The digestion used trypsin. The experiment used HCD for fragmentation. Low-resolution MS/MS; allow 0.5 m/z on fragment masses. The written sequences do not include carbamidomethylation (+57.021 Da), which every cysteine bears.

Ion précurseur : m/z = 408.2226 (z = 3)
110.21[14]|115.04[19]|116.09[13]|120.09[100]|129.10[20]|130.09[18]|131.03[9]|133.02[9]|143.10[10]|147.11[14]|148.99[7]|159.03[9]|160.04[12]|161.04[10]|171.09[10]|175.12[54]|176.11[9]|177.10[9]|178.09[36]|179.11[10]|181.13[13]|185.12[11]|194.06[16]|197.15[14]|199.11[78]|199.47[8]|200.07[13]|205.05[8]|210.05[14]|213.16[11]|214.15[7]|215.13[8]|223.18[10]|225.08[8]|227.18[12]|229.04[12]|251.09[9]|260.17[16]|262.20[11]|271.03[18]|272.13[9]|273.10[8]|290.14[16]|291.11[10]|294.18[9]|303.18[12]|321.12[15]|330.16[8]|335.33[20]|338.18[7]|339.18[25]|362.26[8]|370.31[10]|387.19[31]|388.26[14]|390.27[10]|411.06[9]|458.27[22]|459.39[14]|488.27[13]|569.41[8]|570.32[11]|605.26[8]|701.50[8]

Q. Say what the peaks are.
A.
ion	m/z
y(1)	175.12
y(3)	387.19
b(3)	339.18
y(2)	290.14
immonium H	110.21
y(4)	488.27
y(6)^2	330.16
b(6)-NH3	605.26

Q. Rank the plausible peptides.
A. NSHLLGLTPDR
Chance of being right: 99%
Next best: none in contention

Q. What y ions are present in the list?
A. y1, y2, y3, y4 and y6.

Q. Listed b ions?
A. b3.

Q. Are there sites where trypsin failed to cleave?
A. Count: 0.